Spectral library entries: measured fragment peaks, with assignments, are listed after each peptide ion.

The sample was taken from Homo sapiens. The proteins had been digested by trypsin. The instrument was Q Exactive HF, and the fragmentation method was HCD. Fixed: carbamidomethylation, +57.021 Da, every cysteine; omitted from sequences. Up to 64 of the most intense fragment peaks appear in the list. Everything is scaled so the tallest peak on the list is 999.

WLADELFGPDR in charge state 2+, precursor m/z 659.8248
1187.560;19 | 1132.563;226 <y10>
1019.479;999 <y9> | 948.441;282 <y8>
833.414;249 <y7> | 815.406;35 <y7-H2O>
750.381;18 | 704.373;201 <y6>
653.412;33 | 653.076;23
650.334;96 | 598.251;55
595.291;137 | 591.289;302 <y5>
586.289;40 | 581.377;22
574.261;21 <y5-NH3> | 572.292;36
570.256;39 | 538.750;34
529.746;26 | 515.749;77
473.204;41 | 469.208;98
444.220;255 <y4> | 441.215;51
429.197;23 <int. LADE> | 427.194;63 <y4-NH3>
387.200;47 <y3> | 371.207;32 <b3>
370.173;40 <y3-NH3> | 354.181;31
326.188;39 | 316.113;38 <int. ADE>
304.004;25 | 300.171;189 <b2>
283.144;78 | 272.176;737 <a2>
255.149;431 | 245.076;31 <int. DE>
235.107;22 | 227.154;90
219.150;29 | 211.144;54
210.025;47 | 200.143;179
187.087;82 | 187.071;26 <int. AD>
185.165;31 | 185.128;19 <int. LA>
185.055;27 | 183.149;66
178.053;33 | 175.119;197 <y1>
170.060;128 | 159.092;377 <immonium W>
147.113;46 | 144.081;30
136.076;80 | 132.081;74
130.086;35 | 130.065;160
129.102;115 | 120.081;187 <immonium F>
Probability: 0.99

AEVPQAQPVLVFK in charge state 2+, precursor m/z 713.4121
1126.661;517 <y10> | 1029.606;116 <y9>
908.520;181 | 901.551;508 <y8>
833.487;139 | 813.489;132 <y7-NH3>
809.451;705 | 734.421;153
733.419;128 | 702.455;572 <y6>
673.313;77 | 597.300;100
595.356;158 | 563.835;932 <y10++>
555.321;133 <y10-NH3++> | 533.305;76
432.188;113 | 425.214;282 <int. PQAQ>
409.281;91 <int. PVLV> | 393.250;141 <y3>
369.260;146 | 351.050;108
310.212;102 <int. PVL> | 304.022;92
300.155;143 <b3> | 297.156;211 <int. PQA>
294.181;355 <y2> | 279.134;298
275.208;94 | 260.041;99
258.160;93 | 244.166;510
226.155;85 | 226.119;626
225.098;119 | 215.139;119
213.160;81 | 210.025;821
205.785;165 | 202.082;79
201.123;143 | 201.087;999 <b2>
200.140;85 | 199.181;148
198.123;170 | 197.129;130
185.165;193 | 183.113;76
178.053;685 | 176.020;147
175.119;168 | 173.129;413
173.092;264 <a2> | 170.060;297
160.043;145 | 159.092;642
157.061;84 | 155.082;107
147.113;475 <y1> | 136.076;379
130.086;273 <y1-NH3> | 130.065;600
129.102;796 <y1-H2O> | 120.081;541 <immonium F>
Probability: 0.99

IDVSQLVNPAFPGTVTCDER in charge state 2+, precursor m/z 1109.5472
1675.811;76 <y15> | 1573.701;30
1562.726;203 <y14> | 1463.658;502 <y13>
1446.639;56 <y13-NH3> | 1445.650;29 <y13-H2O>
1349.616;913 <y12> | 1332.603;26
1252.562;83 <y11> | 1181.526;198 <y10>
1101.416;28 | 1034.457;999 <y9>
1020.532;26 <b10-NH3> | 1017.434;40 <y9-NH3>
937.406;36 <y8> | 869.472;68 <b8>
852.449;37 <b8-NH3> | 824.452;30
779.335;35 <y6> | 770.404;36
755.429;90 <b7> | 737.419;41 <b7-H2O>
680.266;95 <y5> | 656.361;186 <b6>
642.346;130 | 639.345;46
638.352;85 <b6-H2O> | 628.368;48 <a6>
625.328;29 | 624.337;43
611.341;34 | 595.272;28
579.221;28 <y4> | 543.277;290 <b5>
539.283;40 | 527.317;35
526.249;38 <b5-NH3> | 525.267;109 <b5-H2O>
515.282;38 <a5> | 508.239;38
444.208;29 | 441.271;38
430.192;63 <int. DVSQ> | 428.251;131 <int. VSQL>
426.198;64 | 415.218;41 <b4>
412.183;52 | 410.240;36
397.208;45 <b4-H2O> | 341.218;31 <int. QLV>
329.182;150 <int. SQL> | 328.186;84 <b3>
315.166;49 <int. VSQ> | 311.171;46 <int. VNP>
304.162;239 <y2> | 297.155;33 <int. VSQ-H2O>
242.150;33 <int. QL> | 229.118;53 <b2>
216.098;109 <int. SQ> | 215.103;33 <int. DV>
213.160;26 <int. LV> | 187.108;28 <int. VS>
175.119;60 <y1> | 149.953;30
Probability: 0.99